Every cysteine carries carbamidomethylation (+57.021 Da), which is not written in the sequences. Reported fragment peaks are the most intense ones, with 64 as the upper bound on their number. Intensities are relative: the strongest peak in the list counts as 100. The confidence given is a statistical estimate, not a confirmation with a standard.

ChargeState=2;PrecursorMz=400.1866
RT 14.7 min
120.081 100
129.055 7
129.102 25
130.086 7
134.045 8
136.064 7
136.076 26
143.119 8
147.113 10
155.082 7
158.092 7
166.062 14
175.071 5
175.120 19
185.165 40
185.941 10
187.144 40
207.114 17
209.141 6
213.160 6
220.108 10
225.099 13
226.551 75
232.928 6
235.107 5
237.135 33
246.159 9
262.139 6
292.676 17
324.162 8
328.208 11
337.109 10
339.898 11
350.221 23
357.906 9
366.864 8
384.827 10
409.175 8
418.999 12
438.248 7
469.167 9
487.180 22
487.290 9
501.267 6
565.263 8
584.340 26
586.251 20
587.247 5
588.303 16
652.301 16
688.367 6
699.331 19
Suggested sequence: FSGVM[+15.9949]DK (very high, 99%)
Theoretical neutral mass: 798.3582 Da; Error: +0.6 ppm; Bond coverage: 5 of 6; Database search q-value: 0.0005; Precursor neutral mass: 798.359 Da; Order not shown by the fragments: G3-V4
Fragment assignments:
| m/z | ion |
|---|---|
| 120.081 | imm(F) |
| 129.102 | y1-H2O |
| 130.086 | y1-NH3 |
| 147.113 | y1 |
| 207.114 | a2 |
| 235.107 | b2 |
| 262.139 | y2 |
| 409.175 | y3 |
| 501.267 | y5-CH4SO |
| 565.263 | y5 |
| 652.301 | y6 |

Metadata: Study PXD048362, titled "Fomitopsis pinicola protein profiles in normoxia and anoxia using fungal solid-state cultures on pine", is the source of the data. Biological source: Fomitopsis pinicola. Digestion: trypsin. Instrument: Orbitrap Exploris 480.